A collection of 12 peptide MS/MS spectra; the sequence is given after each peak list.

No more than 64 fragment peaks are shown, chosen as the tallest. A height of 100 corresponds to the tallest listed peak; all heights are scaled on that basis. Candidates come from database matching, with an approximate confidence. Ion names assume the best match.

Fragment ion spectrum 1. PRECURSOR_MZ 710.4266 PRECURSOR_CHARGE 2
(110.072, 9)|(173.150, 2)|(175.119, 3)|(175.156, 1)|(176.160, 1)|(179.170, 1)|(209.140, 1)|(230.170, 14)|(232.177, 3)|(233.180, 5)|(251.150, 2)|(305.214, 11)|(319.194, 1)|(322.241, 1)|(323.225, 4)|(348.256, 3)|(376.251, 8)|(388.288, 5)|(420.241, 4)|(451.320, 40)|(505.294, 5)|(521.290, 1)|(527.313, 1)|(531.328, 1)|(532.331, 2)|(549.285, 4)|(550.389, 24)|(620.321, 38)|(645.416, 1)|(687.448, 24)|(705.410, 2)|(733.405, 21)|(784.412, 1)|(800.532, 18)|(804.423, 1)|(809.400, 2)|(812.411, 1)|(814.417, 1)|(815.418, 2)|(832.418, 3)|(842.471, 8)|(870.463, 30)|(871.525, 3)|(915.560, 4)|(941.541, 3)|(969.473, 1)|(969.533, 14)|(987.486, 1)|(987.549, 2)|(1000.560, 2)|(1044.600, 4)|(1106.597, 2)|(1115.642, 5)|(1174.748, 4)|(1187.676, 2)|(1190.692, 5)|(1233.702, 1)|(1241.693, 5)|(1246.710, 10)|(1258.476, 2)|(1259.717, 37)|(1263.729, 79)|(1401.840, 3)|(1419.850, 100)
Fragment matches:
m/z 451.320: y1 +K(+304.21)
m/z 550.389: y2 +V
m/z 687.448: y3 +H
m/z 800.532: y4 +I
m/z 915.560: y5 +D
m/z 1044.600: y6 +E
m/z 376.251: b1 +(+304.21)-A
m/z 505.294: b2 +E
m/z 620.321: b3 +D
m/z 733.405: b4 +I
m/z 870.463: b5 +H
m/z 969.533: b6 +V
m/z 348.256: a1
m/z 705.410: a4
m/z 842.471: a5
m/z 941.541: a6
m/z 1419.850: prec
m/z 251.150: internal IH
m/z 110.072: immonium H
m/z 305.214: cleaved tag
Peptide call: (+304.21)-AEDIHVK(+304.21)
ID confidence: 99%
Molecular formula: C51[13C]14H108N12[15N]4O18; Taxon: Python bivittatus; Measured neutral mass: 1418.839 Da

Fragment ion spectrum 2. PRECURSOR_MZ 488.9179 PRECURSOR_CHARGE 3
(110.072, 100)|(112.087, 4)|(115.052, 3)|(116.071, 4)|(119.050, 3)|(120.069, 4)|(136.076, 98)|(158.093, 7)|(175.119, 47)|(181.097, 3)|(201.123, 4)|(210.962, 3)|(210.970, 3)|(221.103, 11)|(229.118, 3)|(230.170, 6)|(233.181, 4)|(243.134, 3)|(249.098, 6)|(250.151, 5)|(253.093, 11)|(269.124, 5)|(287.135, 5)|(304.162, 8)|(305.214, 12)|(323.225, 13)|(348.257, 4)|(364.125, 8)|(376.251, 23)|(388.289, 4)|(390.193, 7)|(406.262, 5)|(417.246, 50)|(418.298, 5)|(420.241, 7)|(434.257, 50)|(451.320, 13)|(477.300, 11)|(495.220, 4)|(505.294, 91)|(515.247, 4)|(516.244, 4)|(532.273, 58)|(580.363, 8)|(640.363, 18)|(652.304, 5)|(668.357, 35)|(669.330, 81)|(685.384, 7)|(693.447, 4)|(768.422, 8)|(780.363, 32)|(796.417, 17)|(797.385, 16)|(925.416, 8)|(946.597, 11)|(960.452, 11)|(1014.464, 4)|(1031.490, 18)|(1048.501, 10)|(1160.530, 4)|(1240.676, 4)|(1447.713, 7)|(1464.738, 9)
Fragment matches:
m/z 175.119: y1 +R
m/z 304.162: y2 +E
m/z 417.246: y3 +L
m/z 532.273: y4 +D
m/z 669.330: y5 +H
m/z 797.385: y6 +Q
m/z 960.452: y7 +Y
m/z 1031.490: y8 +A
m/z 516.244: y8++
m/z 434.257: b1 +(+304.21)-E
m/z 505.294: b2 +A
m/z 668.357: b3 +Y
m/z 796.417: b4 +Q
m/z 1048.501: b6 +HD
m/z 158.093: y1-NH3
m/z 287.135: y2-NH3
m/z 515.247: y4-NH3
m/z 652.304: y5-NH3
m/z 780.363: y6-NH3
m/z 390.193: y6-H2O++
m/z 1014.464: y8-NH3
m/z 406.262: a1
m/z 477.300: a2
m/z 640.363: a3
m/z 768.422: a4
m/z 1464.738: prec
m/z 201.123: internal DL-CO
m/z 229.118: internal DL
m/z 243.134: internal LE
m/z 253.093: internal HD
m/z 495.220: internal HDLE
m/z 110.072: immonium H
m/z 112.087: immonium R-NH3
m/z 136.076: immonium Y
m/z 305.214: cleaved tag
Peptide call: (+304.21)-EAYQHDLER
ID confidence: 99%
Molecular formula: C57[13C]7H98N16[15N]2O21; Taxon: Python bivittatus; Measured neutral mass: 1463.732 Da

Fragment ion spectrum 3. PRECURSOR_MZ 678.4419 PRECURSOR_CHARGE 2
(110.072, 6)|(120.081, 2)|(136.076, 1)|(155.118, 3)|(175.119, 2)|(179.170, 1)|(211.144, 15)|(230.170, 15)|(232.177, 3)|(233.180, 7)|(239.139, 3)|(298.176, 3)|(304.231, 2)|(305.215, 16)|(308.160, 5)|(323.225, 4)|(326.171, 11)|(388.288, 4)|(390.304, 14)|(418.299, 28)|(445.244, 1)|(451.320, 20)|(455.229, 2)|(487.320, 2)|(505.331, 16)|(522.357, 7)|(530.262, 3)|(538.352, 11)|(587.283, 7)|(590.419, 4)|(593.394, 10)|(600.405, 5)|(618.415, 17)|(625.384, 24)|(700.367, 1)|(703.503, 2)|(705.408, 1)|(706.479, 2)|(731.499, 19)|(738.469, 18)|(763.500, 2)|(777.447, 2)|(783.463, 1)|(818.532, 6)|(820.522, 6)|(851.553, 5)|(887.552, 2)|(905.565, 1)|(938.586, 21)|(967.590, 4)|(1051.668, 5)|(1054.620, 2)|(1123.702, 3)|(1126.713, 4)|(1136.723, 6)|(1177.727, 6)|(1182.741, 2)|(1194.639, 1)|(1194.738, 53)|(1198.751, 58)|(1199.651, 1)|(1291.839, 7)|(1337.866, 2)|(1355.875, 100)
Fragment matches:
m/z 451.320: y1 +K(+304.21)
m/z 538.352: y2 +S
m/z 625.384: y3 +S
m/z 738.469: y4 +I
m/z 851.553: y5 +I
m/z 938.586: y6 +S
m/z 418.299: b1 +(+304.21)-I
m/z 505.331: b2 +S
m/z 618.415: b3 +I
m/z 731.499: b4 +I
m/z 818.532: b5 +S
m/z 905.565: b6 +S
m/z 487.320: b2-H2O
m/z 600.405: b3-H2O
m/z 887.552: b6-H2O
m/z 390.304: a1
m/z 590.419: a3
m/z 703.503: a4
m/z 1355.875: prec
m/z 305.215: cleaved tag
Peptide call: (+304.21)-ISIISSK(+304.21)
ID confidence: 99%
Molecular formula: C49[13C]14H112N10[15N]4O17; Taxon: Python bivittatus; Measured neutral mass: 1354.869 Da

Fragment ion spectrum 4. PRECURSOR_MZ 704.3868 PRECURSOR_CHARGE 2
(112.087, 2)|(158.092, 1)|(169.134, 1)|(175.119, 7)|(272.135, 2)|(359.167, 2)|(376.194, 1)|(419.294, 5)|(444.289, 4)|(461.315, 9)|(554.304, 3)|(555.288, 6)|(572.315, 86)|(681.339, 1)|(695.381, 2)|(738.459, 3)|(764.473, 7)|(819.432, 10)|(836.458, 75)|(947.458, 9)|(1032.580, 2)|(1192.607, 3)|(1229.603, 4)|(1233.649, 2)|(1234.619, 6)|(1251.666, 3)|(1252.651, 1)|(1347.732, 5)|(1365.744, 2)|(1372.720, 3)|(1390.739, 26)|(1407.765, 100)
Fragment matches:
m/z 175.119: y1 +R
m/z 376.194: y3 +SN
m/z 572.315: y5 +PV
m/z 947.458: y8 +PYD
m/z 461.315: b1 +(+304.21)-R
m/z 836.458: b4 +PYD
m/z 1032.580: b6 +PV
m/z 1233.649: b8 +SN
m/z 158.092: y1-NH3
m/z 272.135: y2-NH3
m/z 359.167: y3-NH3
m/z 554.304: y5-H2O
m/z 555.288: y5-NH3
m/z 819.432: b4-NH3
m/z 695.381: prec-H2O++
m/z 1407.765: prec
m/z 112.087: immonium R-NH3
Peptide call: (+304.21)-RPYDPVSNR
ID confidence: 99%
Molecular formula: C55[13C]7H99N17[15N]2O18; Taxon: Python bivittatus; Measured neutral mass: 1406.759 Da

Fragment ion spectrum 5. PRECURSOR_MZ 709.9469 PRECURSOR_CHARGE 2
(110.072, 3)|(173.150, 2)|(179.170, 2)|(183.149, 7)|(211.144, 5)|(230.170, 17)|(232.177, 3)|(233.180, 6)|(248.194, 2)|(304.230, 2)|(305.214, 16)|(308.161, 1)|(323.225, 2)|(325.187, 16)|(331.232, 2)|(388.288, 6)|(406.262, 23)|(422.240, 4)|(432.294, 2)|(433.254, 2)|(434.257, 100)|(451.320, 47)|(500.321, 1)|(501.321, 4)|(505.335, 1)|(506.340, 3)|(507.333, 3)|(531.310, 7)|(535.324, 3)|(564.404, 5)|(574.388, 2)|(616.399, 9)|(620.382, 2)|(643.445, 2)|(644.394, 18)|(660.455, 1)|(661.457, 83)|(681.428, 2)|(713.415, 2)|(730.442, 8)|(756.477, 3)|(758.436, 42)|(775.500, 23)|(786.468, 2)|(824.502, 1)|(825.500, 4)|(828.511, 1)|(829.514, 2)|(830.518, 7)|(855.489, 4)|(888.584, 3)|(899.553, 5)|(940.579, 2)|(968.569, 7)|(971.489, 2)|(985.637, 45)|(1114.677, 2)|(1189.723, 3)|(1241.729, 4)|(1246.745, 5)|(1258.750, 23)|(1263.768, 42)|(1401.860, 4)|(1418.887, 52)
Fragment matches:
m/z 451.320: y1 +K(+304.21)
m/z 564.404: y2 +I
m/z 661.457: y3 +P
m/z 775.500: y4 +N
m/z 888.584: y5 +L
m/z 985.637: y6 +P
m/z 434.257: b1 +(+304.21)-E
m/z 531.310: b2 +P
m/z 644.394: b3 +L
m/z 758.436: b4 +N
m/z 855.489: b5 +P
m/z 968.569: b6 +I
m/z 643.445: y3-H2O
m/z 406.262: a1
m/z 616.399: a3
m/z 730.442: a4
m/z 940.579: a6
m/z 1418.887: prec
m/z 183.149: internal PL-CO
m/z 211.144: internal PL
m/z 325.187: internal PLN
m/z 422.240: internal PLNP
m/z 535.324: internal PLNPI
m/z 305.214: cleaved tag
Peptide call: (+304.21)-EPLNPIK(+304.21)
ID confidence: 99%
Molecular formula: C53[13C]14H113N11[15N]4O17; Taxon: Python bivittatus; Measured neutral mass: 1417.879 Da

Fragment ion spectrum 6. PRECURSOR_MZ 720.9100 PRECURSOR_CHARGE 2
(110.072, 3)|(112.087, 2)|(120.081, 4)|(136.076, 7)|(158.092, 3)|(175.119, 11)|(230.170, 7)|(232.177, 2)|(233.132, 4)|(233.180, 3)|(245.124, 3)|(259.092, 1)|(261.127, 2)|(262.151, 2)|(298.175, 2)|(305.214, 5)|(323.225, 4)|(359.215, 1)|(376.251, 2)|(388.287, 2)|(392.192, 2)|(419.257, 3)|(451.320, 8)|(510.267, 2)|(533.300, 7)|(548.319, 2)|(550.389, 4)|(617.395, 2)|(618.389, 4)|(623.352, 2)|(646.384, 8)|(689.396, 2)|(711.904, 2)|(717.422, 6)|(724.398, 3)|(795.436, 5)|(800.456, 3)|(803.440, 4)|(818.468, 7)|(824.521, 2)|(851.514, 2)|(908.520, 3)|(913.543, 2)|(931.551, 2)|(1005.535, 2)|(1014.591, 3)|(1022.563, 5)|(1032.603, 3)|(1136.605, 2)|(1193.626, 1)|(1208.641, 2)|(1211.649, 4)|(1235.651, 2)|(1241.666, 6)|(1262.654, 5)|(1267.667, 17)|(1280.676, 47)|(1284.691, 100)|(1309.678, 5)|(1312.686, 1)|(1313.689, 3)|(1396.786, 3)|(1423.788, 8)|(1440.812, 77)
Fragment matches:
m/z 175.119: y1 +R
m/z 262.151: y2 +S
m/z 510.267: y4 +TF
m/z 623.352: y5 +L
m/z 724.398: y6 +T
m/z 795.436: y7 +A
m/z 908.520: y8 +I
m/z 1022.563: y9 +N
m/z 419.257: b1 +(+304.21)-N
m/z 533.300: b2 +N
m/z 646.384: b3 +I
m/z 717.422: b4 +A
m/z 818.468: b5 +T
m/z 931.551: b6 +L
m/z 1032.603: b7 +T
m/z 158.092: y1-NH3
m/z 245.124: y2-NH3
m/z 392.192: y3-NH3
m/z 1005.535: y9-NH3
m/z 800.456: b5-H2O
m/z 913.543: b6-H2O
m/z 1014.591: b7-H2O
m/z 618.389: a3
m/z 711.904: prec-H2O++
m/z 1440.812: prec
m/z 112.087: immonium R-NH3
m/z 120.081: immonium F
m/z 305.214: cleaved tag
Peptide call: (+304.21)-NNIATLTFSR
ID confidence: 99%
Molecular formula: C57[13C]7H106N16[15N]2O19; Taxon: Python bivittatus; Measured neutral mass: 1439.805 Da

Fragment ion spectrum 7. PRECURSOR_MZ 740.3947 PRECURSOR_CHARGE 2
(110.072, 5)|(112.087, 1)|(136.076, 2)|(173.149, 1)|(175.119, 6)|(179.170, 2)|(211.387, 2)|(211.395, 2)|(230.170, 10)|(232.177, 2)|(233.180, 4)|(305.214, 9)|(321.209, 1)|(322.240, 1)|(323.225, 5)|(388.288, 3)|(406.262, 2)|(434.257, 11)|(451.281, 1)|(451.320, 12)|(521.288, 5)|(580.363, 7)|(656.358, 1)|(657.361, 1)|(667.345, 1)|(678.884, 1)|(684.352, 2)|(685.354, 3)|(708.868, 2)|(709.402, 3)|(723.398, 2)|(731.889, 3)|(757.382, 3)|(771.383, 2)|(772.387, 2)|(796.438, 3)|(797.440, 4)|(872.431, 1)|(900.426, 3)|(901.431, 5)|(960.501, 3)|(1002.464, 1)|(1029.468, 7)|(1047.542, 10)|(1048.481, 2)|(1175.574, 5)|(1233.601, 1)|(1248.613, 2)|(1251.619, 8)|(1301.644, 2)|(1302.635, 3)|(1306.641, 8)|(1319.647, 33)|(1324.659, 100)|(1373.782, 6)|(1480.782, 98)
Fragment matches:
m/z 451.320: y1 +K(+304.21)
m/z 580.363: y2 +E
m/z 709.402: y3 +E
m/z 796.438: y4 +S
m/z 434.257: b1 +(+304.21)-E
m/z 521.288: b2 +S
m/z 684.352: b3 +Y
m/z 771.383: b4 +S
m/z 900.426: b5 +E
m/z 1029.468: b6 +E
m/z 406.262: a1
m/z 656.358: a3
m/z 872.431: a5
m/z 136.076: immonium Y
m/z 305.214: cleaved tag
Peptide call: (+304.21)-ESYSEEK(+304.21)
ID confidence: 90%
Molecular formula: C52[13C]14H104N10[15N]4O23; Measured neutral mass: 1478.775 Da

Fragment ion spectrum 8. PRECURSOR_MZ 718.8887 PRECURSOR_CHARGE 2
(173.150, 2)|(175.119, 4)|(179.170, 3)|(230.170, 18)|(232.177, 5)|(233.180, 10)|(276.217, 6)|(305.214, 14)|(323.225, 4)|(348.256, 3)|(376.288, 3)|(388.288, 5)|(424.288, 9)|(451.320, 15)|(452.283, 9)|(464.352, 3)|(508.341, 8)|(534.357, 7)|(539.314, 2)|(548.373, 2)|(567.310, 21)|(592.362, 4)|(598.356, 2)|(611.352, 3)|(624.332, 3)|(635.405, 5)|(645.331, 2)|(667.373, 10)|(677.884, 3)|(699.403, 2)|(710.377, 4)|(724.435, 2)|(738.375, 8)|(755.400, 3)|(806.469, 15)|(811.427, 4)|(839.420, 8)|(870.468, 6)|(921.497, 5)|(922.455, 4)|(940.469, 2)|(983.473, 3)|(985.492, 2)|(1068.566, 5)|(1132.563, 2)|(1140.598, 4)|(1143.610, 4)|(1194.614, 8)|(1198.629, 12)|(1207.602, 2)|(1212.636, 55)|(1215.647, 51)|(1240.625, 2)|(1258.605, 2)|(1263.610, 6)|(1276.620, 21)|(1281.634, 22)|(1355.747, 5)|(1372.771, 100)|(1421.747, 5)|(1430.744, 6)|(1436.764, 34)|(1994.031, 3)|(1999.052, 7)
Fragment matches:
m/z 451.320: y1 +K(+304.21)
m/z 598.356: y2 +M(+15.99)
m/z 699.403: y3 +T
m/z 870.468: y5 +GN
m/z 985.492: y6 +D
m/z 452.283: b1 +(+304.21)-F
m/z 567.310: b2 +D
m/z 624.332: b3 +G
m/z 738.375: b4 +N
m/z 839.420: b5 +T
m/z 534.357: y2-CH4SO
m/z 635.405: y3-CH4SO
m/z 806.469: y5-CH4SO
m/z 921.497: y6-CH4SO
m/z 922.455: b6-CH4SO
m/z 424.288: a1
m/z 539.314: a2
m/z 811.427: a5
m/z 710.377: prec-NH3++
m/z 1436.764: prec
m/z 305.214: cleaved tag
Peptide call: (+304.21)-FDGNTM(+15.99)K(+304.21)
ID confidence: 90%
Molecular formula: C50[13C]14H103N11[15N]4O19S; Taxon: Python bivittatus; Measured neutral mass: 1435.763 Da

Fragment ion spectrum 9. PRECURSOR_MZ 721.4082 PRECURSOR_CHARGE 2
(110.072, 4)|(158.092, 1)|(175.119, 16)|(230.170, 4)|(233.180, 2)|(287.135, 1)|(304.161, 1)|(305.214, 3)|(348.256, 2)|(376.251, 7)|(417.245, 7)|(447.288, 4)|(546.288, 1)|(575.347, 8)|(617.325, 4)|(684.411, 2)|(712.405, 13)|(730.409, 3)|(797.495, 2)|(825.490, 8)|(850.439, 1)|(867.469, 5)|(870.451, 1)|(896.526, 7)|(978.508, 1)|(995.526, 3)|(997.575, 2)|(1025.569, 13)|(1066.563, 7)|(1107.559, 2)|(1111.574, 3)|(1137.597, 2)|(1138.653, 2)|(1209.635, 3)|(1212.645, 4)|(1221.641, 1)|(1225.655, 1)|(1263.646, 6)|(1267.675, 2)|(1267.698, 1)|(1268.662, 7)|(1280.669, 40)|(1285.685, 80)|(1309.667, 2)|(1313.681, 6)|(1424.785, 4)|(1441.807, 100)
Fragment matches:
m/z 175.119: y1 +R
m/z 304.161: y2 +E
m/z 417.245: y3 +I
m/z 546.288: y4 +E
m/z 617.325: y5 +A
m/z 730.409: y6 +L
m/z 867.469: y7 +H
m/z 995.526: y8 +Q
m/z 1066.563: y9 +A
m/z 376.251: b1 +(+304.21)-A
m/z 447.288: b2 +A
m/z 575.347: b3 +Q
m/z 712.405: b4 +H
m/z 825.490: b5 +L
m/z 896.526: b6 +A
m/z 1025.569: b7 +E
m/z 1138.653: b8 +I
m/z 1267.698: b9 +E
m/z 158.092: y1-NH3
m/z 287.135: y2-NH3
m/z 850.439: y7-NH3
m/z 978.508: y8-NH3
m/z 348.256: a1
m/z 684.411: a4
m/z 797.495: a5
m/z 997.575: a7
m/z 1441.807: prec
m/z 110.072: immonium H
m/z 305.214: cleaved tag
Peptide call: (+304.21)-AAQHLAEIER
ID confidence: 99%
Molecular formula: C56[13C]7H105N17[15N]2O19; Taxon: Python bivittatus; Measured neutral mass: 1440.802 Da

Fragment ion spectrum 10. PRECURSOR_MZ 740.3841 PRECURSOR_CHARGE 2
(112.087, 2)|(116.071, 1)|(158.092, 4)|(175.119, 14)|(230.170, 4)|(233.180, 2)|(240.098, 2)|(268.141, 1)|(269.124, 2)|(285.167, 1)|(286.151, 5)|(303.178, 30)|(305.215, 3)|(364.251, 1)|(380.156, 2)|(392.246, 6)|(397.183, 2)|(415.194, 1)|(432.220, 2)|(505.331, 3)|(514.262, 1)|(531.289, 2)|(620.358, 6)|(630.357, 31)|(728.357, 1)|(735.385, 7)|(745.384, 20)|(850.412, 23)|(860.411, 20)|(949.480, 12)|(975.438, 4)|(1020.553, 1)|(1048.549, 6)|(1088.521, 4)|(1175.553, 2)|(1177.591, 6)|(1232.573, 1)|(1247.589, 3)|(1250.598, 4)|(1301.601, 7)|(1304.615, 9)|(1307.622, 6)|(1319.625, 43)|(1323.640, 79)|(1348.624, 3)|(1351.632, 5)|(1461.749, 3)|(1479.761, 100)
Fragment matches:
m/z 175.119: y1 +R
m/z 303.178: y2 +Q
m/z 432.220: y3 +E
m/z 531.289: y4 +V
m/z 630.357: y5 +V
m/z 745.384: y6 +D
m/z 860.411: y7 +D
m/z 975.438: y8 +D
m/z 1088.521: y9 +I
m/z 392.246: b1 +(+304.21)-S
m/z 505.331: b2 +I
m/z 620.358: b3 +D
m/z 735.385: b4 +D
m/z 850.412: b5 +D
m/z 949.480: b6 +V
m/z 1048.549: b7 +V
m/z 1177.591: b8 +E
m/z 158.092: y1-NH3
m/z 285.167: y2-H2O
m/z 286.151: y2-NH3
m/z 415.194: y3-NH3
m/z 514.262: y4-NH3
m/z 728.357: y6-NH3
m/z 364.251: a1
m/z 1020.553: a7
m/z 1479.761: prec
m/z 112.087: immonium R-NH3
m/z 305.215: cleaved tag
Peptide call: (+304.21)-SIDDDVVEQR
ID confidence: 99%
Molecular formula: C55[13C]7H103N15[15N]2O24; Taxon: Python bivittatus; Measured neutral mass: 1478.754 Da

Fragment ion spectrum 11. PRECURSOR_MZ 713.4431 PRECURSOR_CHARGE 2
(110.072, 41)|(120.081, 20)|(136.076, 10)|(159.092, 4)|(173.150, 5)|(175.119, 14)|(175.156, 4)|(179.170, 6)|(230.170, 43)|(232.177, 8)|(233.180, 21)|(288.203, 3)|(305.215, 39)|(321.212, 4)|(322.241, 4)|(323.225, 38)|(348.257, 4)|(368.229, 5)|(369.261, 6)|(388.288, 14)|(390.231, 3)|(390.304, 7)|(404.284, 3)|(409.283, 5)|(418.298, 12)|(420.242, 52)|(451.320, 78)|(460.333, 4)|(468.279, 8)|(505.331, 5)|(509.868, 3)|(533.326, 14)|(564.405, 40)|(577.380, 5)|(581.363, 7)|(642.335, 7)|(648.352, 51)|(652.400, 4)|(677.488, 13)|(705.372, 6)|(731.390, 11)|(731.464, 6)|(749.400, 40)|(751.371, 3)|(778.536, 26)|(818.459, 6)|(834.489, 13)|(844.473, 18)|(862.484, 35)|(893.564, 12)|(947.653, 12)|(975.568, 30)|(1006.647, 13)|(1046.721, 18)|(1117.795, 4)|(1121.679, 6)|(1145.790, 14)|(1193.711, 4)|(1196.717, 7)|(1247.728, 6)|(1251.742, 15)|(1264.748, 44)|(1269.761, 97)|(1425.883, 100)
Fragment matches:
m/z 451.320: y1 +K(+304.21)
m/z 564.405: y2 +L
m/z 677.488: y3 +I
m/z 778.536: y4 +T
m/z 893.564: y5 +D
m/z 1006.647: y6 +I
m/z 420.242: b1 +(+304.21)-D
m/z 533.326: b2 +I
m/z 648.352: b3 +D
m/z 749.400: b4 +T
m/z 862.484: b5 +I
m/z 975.568: b6 +L
m/z 731.390: b4-H2O
m/z 844.473: b5-H2O
m/z 505.331: a2
m/z 834.489: a5
m/z 1425.883: prec
m/z 305.215: cleaved tag
Peptide call: (+304.21)-DIDTILK(+304.21)
ID confidence: 99%
Molecular formula: C52[13C]14H114N10[15N]4O19; Taxon: Python bivittatus; Measured neutral mass: 1424.872 Da

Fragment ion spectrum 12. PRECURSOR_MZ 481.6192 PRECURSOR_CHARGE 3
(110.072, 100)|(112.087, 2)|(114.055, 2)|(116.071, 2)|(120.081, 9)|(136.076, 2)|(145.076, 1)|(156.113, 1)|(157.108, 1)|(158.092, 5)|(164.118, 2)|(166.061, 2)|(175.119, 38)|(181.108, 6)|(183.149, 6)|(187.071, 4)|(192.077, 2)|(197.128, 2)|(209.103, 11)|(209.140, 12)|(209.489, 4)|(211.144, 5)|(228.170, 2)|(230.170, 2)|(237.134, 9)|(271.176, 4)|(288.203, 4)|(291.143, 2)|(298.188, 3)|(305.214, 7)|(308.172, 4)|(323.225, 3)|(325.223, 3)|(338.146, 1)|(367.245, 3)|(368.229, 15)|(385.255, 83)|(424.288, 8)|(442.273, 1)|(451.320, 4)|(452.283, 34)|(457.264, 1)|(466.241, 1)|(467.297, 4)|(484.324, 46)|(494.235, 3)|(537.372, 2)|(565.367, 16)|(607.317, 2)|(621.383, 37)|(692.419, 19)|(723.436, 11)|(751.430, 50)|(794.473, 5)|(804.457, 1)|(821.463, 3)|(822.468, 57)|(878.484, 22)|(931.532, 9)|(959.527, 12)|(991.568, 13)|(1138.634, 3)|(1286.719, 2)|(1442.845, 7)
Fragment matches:
m/z 175.119: y1 +R
m/z 288.203: y2 +L
m/z 385.255: y3 +P
m/z 484.324: y4 +V
m/z 621.383: y5 +H
m/z 692.419: y6 +A
m/z 821.463: y7 +E
m/z 878.484: y8 +G
m/z 991.568: y9 +L
m/z 452.283: b1 +(+304.21)-F
m/z 565.367: b2 +L
m/z 751.430: b4 +GE
m/z 822.468: b5 +A
m/z 959.527: b6 +H
m/z 157.108: y1-H2O
m/z 158.092: y1-NH3
m/z 271.176: y2-NH3
m/z 367.245: y3-H2O
m/z 368.229: y3-NH3
m/z 467.297: y4-NH3
m/z 804.457: b5-H2O
m/z 424.288: a1
m/z 537.372: a2
m/z 723.436: a4
m/z 794.473: a5
m/z 931.532: a6
m/z 1442.845: prec
m/z 181.108: internal AH-CO
m/z 183.149: internal PL-CO
m/z 187.071: internal GE
m/z 197.128: internal VP
m/z 209.103: internal AH
m/z 209.140: internal HV-CO
m/z 211.144: internal PL
m/z 237.134: internal HV
m/z 308.172: internal AHV
m/z 338.146: internal EAH
m/z 110.072: immonium H
m/z 112.087: immonium R-NH3
m/z 120.081: immonium F
m/z 305.214: cleaved tag
Peptide call: (+304.21)-FLGEAHVPLR
ID confidence: 99%
Molecular formula: C61[13C]7H108N16[15N]2O16; Taxon: Python bivittatus; Measured neutral mass: 1441.836 Da

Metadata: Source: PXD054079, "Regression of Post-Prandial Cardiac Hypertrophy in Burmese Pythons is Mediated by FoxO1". Sample source (organism): Python bivittatus. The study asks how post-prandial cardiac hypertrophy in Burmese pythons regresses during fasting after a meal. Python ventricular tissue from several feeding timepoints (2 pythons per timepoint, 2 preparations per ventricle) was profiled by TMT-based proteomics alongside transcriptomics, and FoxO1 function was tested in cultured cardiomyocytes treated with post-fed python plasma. Digested with trypsin. Analysis was carried out on Q Exactive HF-X. These are deconvoluted peaks, so an ion of higher charge, the precursor included, can appear at its 1+ m/z.